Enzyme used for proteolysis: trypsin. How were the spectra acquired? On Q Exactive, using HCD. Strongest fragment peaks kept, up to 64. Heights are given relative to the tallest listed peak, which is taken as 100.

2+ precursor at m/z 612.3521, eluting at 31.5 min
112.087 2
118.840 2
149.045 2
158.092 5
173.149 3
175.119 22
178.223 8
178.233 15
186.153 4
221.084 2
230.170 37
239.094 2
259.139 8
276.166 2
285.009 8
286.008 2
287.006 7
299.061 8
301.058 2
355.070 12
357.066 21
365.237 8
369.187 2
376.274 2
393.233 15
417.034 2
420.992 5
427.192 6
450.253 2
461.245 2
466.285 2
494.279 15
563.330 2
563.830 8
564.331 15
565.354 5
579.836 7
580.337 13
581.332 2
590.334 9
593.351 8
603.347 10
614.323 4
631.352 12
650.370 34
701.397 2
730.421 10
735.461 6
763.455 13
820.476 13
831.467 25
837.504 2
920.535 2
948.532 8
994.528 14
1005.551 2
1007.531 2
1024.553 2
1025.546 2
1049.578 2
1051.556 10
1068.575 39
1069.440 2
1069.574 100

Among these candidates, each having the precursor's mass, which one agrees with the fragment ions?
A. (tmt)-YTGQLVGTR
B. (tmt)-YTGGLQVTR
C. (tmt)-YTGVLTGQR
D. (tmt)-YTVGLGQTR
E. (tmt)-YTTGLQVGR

D - (tmt)-YTVGLGQTR.

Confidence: very strong, 99%
Ions assigned:
112.087,imm R-NH3
158.092,y1-NH3
175.119,y1
230.170,cleaved tag
259.139,y2-NH3
276.166,y2
365.237,a1
393.233,b1
461.245,y4
466.285,a2
494.279,b2
565.354,a3
593.351,b3
603.347,precursor-H2O²⁺
614.323,y6-NH3
631.352,y6
650.370,b4
730.421,y7
735.461,a5
763.455,b5
820.476,b6
831.467,y8
920.535,a7
948.532,b7
1049.578,b8